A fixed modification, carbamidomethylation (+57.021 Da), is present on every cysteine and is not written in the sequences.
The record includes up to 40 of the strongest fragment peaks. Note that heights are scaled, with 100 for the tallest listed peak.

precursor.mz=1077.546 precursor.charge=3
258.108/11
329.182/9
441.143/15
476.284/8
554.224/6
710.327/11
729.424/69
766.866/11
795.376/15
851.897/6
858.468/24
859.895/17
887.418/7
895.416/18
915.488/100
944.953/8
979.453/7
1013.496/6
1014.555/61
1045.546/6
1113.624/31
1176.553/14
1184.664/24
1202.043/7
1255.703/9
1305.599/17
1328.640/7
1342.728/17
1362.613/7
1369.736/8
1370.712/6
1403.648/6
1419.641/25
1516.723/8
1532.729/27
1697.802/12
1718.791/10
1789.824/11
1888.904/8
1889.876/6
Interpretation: unidentified

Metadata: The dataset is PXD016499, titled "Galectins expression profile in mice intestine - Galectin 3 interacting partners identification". The sample under study is from Mus musculus. Recorded for this sample: strain: C57BL/6; material: jejunum enterocytes. The proteins had been digested by trypsin. Fragmentation mode: HCD.